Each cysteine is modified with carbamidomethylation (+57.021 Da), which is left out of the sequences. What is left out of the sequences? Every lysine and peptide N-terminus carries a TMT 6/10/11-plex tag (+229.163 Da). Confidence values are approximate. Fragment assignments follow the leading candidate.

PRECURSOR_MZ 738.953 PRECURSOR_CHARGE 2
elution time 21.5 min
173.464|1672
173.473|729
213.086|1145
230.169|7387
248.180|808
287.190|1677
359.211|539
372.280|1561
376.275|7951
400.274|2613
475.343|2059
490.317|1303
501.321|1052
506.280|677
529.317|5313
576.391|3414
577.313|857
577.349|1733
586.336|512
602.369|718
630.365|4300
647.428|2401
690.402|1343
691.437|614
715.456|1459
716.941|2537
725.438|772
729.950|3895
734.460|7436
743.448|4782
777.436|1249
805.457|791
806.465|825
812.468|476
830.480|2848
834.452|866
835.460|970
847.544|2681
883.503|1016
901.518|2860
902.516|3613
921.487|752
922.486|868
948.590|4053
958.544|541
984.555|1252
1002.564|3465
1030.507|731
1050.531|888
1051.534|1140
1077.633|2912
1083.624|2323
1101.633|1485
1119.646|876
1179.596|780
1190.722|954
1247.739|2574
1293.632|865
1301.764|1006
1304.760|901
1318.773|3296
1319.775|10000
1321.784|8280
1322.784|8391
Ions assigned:
mz,ion
376.275,y1
475.343,y2
576.391,y3
647.428,y4
734.460,y5
847.544,y6
948.590,y7
1077.633,y8
1190.722,y9
287.190,b1
400.274,b2
529.317,b3
630.365,b4
743.448,b5
830.480,b6
901.518,b7
1002.564,b8
1101.633,b9
725.438,b5-18
812.468,b6-18
883.503,b7-18
984.555,b8-18
1083.624,b9-18
372.280,a2
501.321,a3
602.369,a4
715.456,a5
729.950,p-18^2
230.169,whole tag
Call: GLETISATVK
Probability: 99%
Monoisotopic mass: 1475.8965 Da; Cleavages seen: 9 of 9; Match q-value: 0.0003; Source protein: Dihydrolipoyllysine-residue acetyltransferase component of pyruvate dehydrogenase complex, mitochondrial (CTHT_0032020, G0S4X6); Taxon: Chaetomium thermophilum; Observed mass: 1475.891 Da; Order not fixed by the main ion series: none

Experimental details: Species sampled: Thermochaetoides thermophila. Protein digestion was performed with trypsin. These are HCD spectra acquired on Q Exactive Plus.